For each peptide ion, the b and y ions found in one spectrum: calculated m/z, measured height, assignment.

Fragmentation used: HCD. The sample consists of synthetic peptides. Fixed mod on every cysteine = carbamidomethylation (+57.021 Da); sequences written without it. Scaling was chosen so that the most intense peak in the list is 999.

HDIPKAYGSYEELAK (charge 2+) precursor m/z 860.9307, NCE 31
147.113 97 y1
218.150 151 y2
253.093 999 b2
331.234 96 y3
366.177 879 b3
460.277 72 y4
589.319 30 y5
591.325 33 b5
629.819 34 y11^2+
631.296 49 b11^2+
662.362 24 b6
678.346 133 y12^2+
695.817 183 b12^2+
734.888 90 y13^2+
752.359 72 b13^2+
752.383 72 y6
787.878 34 b14^2+
792.401 37 y14^2+
825.425 38 b7
839.415 43 y7
882.447 16 b8
896.436 164 y8
1059.499 134 y9
1130.536 148 y10
1132.542 37 b10
1258.631 58 y11
1261.585 36 b11
1355.684 784 y12
1390.627 40 b12
1468.768 94 y13
1503.711 35 b13
1574.749 23 b14
1583.795 34 y14

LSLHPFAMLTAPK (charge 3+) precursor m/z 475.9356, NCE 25
147.113 101 y1
201.123 74 b2
244.166 359 y2
315.203 79 y3
383.716 41 b7^2+
416.250 236 y4
449.236 88 b8^2+
451.266 44 b4
488.270 168 y9^2+
505.778 58 b9^2+
529.334 269 y5
556.800 181 y10^2+
613.342 170 y11^2+
656.858 999 y12^2+
660.375 102 y6
731.412 86 y7
766.425 181 b7
878.480 40 y8
897.465 116 b8
975.533 571 y9

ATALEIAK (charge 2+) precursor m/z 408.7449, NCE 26
147.113 61 y1
173.092 350 b2
218.150 122 y2
244.129 11 b3
287.184 14 y5^2+
322.703 15 y6^2+
331.234 126 y3
357.213 11 b4
373.226 65 y7^2+
460.277 200 y4
486.256 11 b5
573.361 403 y5
599.340 7 b6
644.398 999 y6
670.377 2 b7
745.445 143 y7

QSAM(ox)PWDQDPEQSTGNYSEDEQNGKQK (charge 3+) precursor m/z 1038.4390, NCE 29
216.098 165 b2
275.171 63 y2
287.135 209 b3
403.266 41 y3
416.220 43 y7^2+
434.170 334 b4
460.288 98 y4
574.331 102 y5
581.770 112 y10^2+
663.302 89 y11^2+
702.389 72 y6
748.834 149 y13^2+
799.358 103 y14^2+
831.432 149 y7
842.874 152 y15^2+
906.903 93 y16^2+
946.459 141 y8
1019.951 811 y18^2+
1077.464 103 y19^2+
1141.494 117 y20^2+
1162.533 265 y10
1199.007 208 y21^2+
1292.047 80 y22^2+
1325.597 97 y11
1340.573 999 y23^2+
1439.640 66 y12
1496.661 132 y13
1684.741 63 y15

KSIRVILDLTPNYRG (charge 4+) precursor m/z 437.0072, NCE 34
232.140 36 y2
303.653 312 y5^2+
349.240 90 b6^2+
395.204 170 y3
405.782 62 b7^2+
463.295 503 b8^2+
509.247 431 y4
519.837 102 b9^2+
584.388 44 b5
606.299 999 y5
697.472 64 b6
810.556 45 b7
925.583 417 b8

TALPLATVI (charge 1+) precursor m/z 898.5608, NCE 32
173.092 182 b2
231.170 138 y2
286.176 258 b3
383.229 968 b4
496.313 199 b5
567.350 259 b6
613.392 999 y6
668.398 153 b7
726.476 150 y7

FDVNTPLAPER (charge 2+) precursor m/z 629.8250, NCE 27
175.119 34 y1
263.103 273 b2
304.162 6 y2
341.698 48 y6^2+
362.171 93 b3
392.222 24 y7^2+
401.214 253 y3
449.243 3 y8^2+
472.251 105 y4
476.214 62 b4
498.777 11 y9^2+
556.291 2 y10^2+
577.262 129 b5
585.336 43 y5
674.314 2 b6
682.388 999 y6
783.436 185 y7
787.398 11 b7
858.436 16 b8
897.479 266 y8
996.547 69 y9
1111.574 22 y10

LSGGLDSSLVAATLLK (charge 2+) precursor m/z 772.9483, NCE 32
147.113 221 y1
201.123 263 b2
260.197 232 y2
315.166 527 b4
373.281 123 y3
428.250 73 b5
474.329 206 y4
543.277 127 b6
545.366 268 y5
616.403 673 y6
630.309 89 b7
715.471 591 y7
828.555 377 y8
830.425 102 b9
915.587 479 y9
1002.619 608 y10
1117.646 999 y11
1230.730 180 y12
1287.752 103 y13
1344.773 226 y14
1431.805 178 y15

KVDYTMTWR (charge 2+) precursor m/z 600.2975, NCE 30
175.119 62 y1
228.171 70 b2
343.198 89 b3
361.198 20 y2
462.246 38 y3
506.261 16 b4
593.286 89 y4
694.334 178 y5
738.349 5 b6
839.397 27 b7
857.397 347 y6
972.424 999 y7
1025.476 7 b8
1071.493 467 y8

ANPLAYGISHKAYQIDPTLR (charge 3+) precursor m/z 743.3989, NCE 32
175.119 91 y1
186.087 334 b2
283.140 148 b3
288.203 23 y2
396.224 120 b4
467.261 101 b5
486.303 999 y4
601.330 170 y5
602.838 42 y10^2+
612.330 20 b12^2+
630.325 38 b6
671.367 84 y11^2+
687.346 15 b7
714.414 144 y6
714.883 160 y12^2+
771.425 47 y13^2+
799.936 325 y14^2+
800.430 298 b8
842.473 125 y7
881.468 554 y15^2+
916.986 641 y16^2+
973.528 176 y17^2+
1005.536 150 y8
1022.055 394 y18^2+
1076.573 240 y9
1204.668 85 y10
1341.727 15 y11
1428.759 17 y12

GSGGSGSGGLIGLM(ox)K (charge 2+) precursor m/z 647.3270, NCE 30
145.061 193 b2
147.113 518 y1
202.082 162 b3
294.148 322 y2
346.136 248 b5
407.232 92 y3
464.254 999 y4
518.279 117 y11^2+
577.338 453 y5
747.443 208 y7
804.465 570 y8
891.497 348 y9
948.518 594 y10
1035.550 234 y11
1092.572 139 y12
1147.541 108 b14